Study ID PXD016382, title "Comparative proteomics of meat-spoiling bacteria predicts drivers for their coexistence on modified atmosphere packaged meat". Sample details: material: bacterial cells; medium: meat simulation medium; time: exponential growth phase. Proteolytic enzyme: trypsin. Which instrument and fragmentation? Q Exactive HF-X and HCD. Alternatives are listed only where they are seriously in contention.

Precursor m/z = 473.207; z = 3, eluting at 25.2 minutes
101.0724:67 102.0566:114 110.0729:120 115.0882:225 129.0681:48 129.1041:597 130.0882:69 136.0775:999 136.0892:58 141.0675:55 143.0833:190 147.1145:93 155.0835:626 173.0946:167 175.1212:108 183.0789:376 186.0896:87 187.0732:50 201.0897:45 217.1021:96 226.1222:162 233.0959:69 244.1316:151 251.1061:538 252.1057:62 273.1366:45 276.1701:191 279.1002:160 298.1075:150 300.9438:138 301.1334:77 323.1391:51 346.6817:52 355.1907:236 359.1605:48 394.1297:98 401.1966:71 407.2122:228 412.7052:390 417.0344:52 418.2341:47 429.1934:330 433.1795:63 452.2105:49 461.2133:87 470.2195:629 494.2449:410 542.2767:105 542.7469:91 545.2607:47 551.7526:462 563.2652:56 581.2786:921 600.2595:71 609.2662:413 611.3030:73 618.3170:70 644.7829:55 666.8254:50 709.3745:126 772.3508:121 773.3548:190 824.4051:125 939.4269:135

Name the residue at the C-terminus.
Arginine [R].

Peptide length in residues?
It has 12 residues.

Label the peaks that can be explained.
| m/z | ion |
|---|---|
| 175.1212 | y1 +R |
| 276.1701 | y2 +T |
| 407.2122 | y3 +M |
| 494.2449 | y4 +S |
| 581.2786 | y5 +S |
| 709.3745 | y6 +K |
| 355.1907 | y6++ |
| 824.4051 | y7 +D |
| 412.7052 | y7++ |
| 939.4269 | y8 +D |
| 470.2195 | y8++ |
| 551.7526 | y9++ +Y |
| 609.2662 | y10++ +D |
| 644.7829 | y11++ +A |
| 201.0897 | b2 +EA |
| 563.2652 | y5-H2O |
| 346.6817 | y6-NH3++ |
| 461.2133 | y8-H2O++ |
| 542.7469 | y9-H2O++ |
| 600.2595 | y10-H2O++ |
| 183.0789 | b2-H2O |
| 298.1075 | b3-H2O |
| 102.0566 | a1 |
| 173.0946 | a2 |
| 187.0732 | int AD |
| 244.1316 | int DK |
| 251.1061 | int DY-CO |
| 279.1002 | int DY |
| 359.1605 | int DDK |
| 394.1297 | int DYD |
| 136.0775 | imm Y |

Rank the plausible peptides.
EADYDDKSSMTR [high]

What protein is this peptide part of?
NAD(P)H-binding protein (KII88_00285, A0AB35FWQ4, Leuconostoc gelidum), residues 50 to 61; number of other genes with the same peptide: 2.